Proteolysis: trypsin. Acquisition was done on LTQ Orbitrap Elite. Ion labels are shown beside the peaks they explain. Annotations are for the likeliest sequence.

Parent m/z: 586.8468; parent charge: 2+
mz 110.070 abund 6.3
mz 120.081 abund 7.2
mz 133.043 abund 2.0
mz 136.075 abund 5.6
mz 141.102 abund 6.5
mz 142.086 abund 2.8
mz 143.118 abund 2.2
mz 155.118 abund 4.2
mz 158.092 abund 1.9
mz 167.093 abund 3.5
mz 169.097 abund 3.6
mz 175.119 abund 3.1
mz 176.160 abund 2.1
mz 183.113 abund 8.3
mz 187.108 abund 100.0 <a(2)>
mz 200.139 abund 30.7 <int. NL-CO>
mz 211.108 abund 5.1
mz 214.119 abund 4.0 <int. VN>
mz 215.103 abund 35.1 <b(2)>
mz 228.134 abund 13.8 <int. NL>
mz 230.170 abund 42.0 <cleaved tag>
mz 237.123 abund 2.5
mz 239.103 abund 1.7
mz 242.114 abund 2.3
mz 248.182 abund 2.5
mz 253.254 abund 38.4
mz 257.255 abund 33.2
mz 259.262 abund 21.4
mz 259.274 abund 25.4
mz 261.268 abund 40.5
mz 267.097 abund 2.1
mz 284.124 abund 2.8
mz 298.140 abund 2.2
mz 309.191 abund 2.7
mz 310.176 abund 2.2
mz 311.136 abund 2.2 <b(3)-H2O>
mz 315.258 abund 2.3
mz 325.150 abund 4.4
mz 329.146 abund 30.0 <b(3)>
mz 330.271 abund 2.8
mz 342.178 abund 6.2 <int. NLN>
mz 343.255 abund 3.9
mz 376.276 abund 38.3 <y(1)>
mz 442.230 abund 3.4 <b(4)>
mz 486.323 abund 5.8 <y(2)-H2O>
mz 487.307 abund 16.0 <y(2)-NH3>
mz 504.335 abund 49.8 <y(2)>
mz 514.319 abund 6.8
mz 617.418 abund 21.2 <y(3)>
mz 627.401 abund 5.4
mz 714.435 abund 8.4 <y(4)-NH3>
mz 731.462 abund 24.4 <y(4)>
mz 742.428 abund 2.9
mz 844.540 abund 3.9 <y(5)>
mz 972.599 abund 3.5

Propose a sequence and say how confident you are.
DVNLNIQK(+229.16)
Match confidence: almost certain, 99%
Close rivals: none close

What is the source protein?
Transglutaminase 1 (MGAL_10B021275, A0A8B6FEN0), residues 75 to 82.